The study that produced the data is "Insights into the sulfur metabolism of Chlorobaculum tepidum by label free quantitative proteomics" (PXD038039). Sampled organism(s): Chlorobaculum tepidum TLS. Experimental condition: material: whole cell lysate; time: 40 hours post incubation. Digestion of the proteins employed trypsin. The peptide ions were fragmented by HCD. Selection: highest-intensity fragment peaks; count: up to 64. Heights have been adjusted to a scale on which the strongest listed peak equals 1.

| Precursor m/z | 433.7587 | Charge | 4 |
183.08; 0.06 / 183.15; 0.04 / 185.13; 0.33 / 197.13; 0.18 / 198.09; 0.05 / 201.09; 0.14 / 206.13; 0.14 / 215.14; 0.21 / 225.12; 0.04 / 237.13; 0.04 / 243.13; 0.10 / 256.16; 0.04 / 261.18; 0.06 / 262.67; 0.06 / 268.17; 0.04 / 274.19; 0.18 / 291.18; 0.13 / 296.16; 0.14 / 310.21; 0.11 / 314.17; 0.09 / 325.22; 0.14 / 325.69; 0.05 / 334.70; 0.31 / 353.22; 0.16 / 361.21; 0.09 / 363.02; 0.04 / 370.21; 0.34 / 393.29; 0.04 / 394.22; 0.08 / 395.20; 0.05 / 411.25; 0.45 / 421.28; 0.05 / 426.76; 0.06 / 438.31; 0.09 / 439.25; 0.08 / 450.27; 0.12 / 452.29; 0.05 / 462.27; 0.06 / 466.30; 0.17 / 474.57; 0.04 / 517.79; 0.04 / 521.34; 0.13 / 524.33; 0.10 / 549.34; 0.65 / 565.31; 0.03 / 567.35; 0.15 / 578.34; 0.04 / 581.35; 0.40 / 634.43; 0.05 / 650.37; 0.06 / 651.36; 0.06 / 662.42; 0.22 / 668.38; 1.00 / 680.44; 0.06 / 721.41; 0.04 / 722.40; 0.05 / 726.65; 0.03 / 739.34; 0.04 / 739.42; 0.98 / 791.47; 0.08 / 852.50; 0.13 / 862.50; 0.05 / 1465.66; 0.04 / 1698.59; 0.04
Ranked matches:
1) ELKPVLEALASGIHVR | almost certain
Modified residues: none; Calculated mass: 1731.0043 Da; Mass error: +0.8 ppm; Backbone bonds with an ion: 11 of 15; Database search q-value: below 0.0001; Source protein: dITP/XTP pyrophosphatase (CT0330, Q8KFJ6); Residues: 22-37; Organism: Chlorobaculum tepidum
Peaks accounted for: 274.19 is y2; 411.25 is y3; 206.13 is y3^2+; 524.33 is y4; 262.67 is y4^2+; 581.35 is y5; 291.18 is y5^2+; 668.38 is y6; 334.70 is y6^2+; 739.42 is y7; 370.21 is y7^2+; 852.50 is y8; 426.76 is y8^2+; 462.27 is y9^2+; 243.13 is b2; 567.35 is b5; 680.44 is b6; 394.22 is y3-17; 650.37 is y6-18; 651.36 is y6-17; 325.69 is y6-18^2+; 721.41 is y7-18; 722.40 is y7-17; 361.21 is y7-18^2+; 517.79 is y10-18^2+; 225.12 is b2-18; 353.22 is b3-18; 450.27 is b4-18; 549.34 is b5-18; 662.42 is b6-18; 791.47 is b7-18; 862.50 is b8-18; 215.14 is a2; 183.08 is internal EA-18; 185.13 is internal AL; 197.13 is internal PV; 201.09 is internal EA; 237.13 is internal HV; 256.16 is internal ALA; 296.16 is internal LEA-18; 310.21 is internal PVL; 314.17 is internal LEA; 325.22 is internal KPV; 395.20 is internal SGIH; 438.31 is internal LKPV; 439.25 is internal PVLE